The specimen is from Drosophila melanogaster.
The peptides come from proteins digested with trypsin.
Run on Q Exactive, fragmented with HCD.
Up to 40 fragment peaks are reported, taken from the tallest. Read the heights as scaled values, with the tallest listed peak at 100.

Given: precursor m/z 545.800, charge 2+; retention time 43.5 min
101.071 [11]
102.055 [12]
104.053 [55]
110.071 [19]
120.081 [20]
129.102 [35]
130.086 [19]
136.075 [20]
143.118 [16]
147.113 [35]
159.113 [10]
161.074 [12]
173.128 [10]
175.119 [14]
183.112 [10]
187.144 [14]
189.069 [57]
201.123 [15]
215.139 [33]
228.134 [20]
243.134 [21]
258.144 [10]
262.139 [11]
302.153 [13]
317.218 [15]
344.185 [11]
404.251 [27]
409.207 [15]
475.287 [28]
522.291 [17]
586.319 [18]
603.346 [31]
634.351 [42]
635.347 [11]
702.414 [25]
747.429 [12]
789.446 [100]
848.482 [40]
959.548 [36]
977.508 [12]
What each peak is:
y1+ +K: 147.113
y3+ +GI: 317.218
y4+ +S: 404.251
y5+ +A: 475.287
y6+ +Q: 603.346
y7+ +V: 702.414
y8+ +S: 789.446
y10+ +GI: 959.548
b2+ +MG: 189.069
b3+ +I: 302.153
y1-H2O+: 129.102
y1-NH3+: 130.086
y6-NH3+: 586.319
a2+: 161.074
internal IS-CO: 173.128
internal IS-H2O: 183.112
internal IS: 201.123
internal VQ: 228.134
internal GIS: 258.144
imm. Q: 101.071
imm. M: 104.053
Best match: MGISVQASGIK
Reliability: confident, 99%
Modifications: none; Formula: C46H83N13O15S; Theoretical neutral mass: 1089.5852 Da; Explained intensity: 63%; Backbone bonds with an ion: 9 of 10; Measured neutral mass: 1089.585 Da; Order taken from the database: G9-I10